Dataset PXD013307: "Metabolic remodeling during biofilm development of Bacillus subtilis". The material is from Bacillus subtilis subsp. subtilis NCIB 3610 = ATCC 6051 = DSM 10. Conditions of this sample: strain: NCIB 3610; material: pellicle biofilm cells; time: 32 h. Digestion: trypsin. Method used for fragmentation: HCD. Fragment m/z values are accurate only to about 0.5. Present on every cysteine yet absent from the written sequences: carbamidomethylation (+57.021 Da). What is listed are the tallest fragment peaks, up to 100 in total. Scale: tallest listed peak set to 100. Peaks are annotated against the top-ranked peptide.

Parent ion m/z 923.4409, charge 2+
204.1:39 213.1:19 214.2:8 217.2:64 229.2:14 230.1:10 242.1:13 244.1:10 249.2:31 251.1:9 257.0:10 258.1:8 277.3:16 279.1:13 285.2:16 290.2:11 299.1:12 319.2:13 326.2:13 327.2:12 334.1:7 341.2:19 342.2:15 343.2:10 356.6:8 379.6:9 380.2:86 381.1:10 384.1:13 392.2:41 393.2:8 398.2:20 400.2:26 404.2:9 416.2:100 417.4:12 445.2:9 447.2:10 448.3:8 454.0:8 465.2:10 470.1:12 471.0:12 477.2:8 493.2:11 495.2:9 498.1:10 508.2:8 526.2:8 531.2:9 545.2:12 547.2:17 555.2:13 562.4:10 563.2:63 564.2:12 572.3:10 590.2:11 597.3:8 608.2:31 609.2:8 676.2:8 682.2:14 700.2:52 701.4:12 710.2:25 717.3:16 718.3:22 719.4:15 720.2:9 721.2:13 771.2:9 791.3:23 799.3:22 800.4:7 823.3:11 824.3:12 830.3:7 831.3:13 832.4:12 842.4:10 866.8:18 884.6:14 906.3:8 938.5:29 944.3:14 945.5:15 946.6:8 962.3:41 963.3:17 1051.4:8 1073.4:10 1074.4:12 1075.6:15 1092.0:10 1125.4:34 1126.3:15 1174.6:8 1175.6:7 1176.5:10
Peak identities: y2 204.1; y3 319.2; y4 416.2; y5 563.2; y6 700.2; y7 799.3; y7++ 400.2; y8 962.3; y9 1125.4; b2 217.2; b3 380.2; b4 493.2; b5 608.2; b6 721.2; y5-H2O 545.2; b5-H2O 590.2; a4 465.2; b3 isotope 381.1; y4 isotope 417.4; y5 isotope 564.2; b5 isotope 609.2; y6 isotope 701.4; y7 isotope 800.4; y8 isotope 963.3; y9 isotope 1126.3
Shortlist: {"TDYIDLYYVHFPDGK": "99%"}
PTMs: none
Calculated monoisotopic mass: 1844.8621 Da
Share of listed intensity explained: 43%
Bonds covered: 12 of 14
Protein's organism: Bacillus subtilis
Precursor neutral mass: 1844.867 Da
Order taken from the database: T1-D2, G14-K15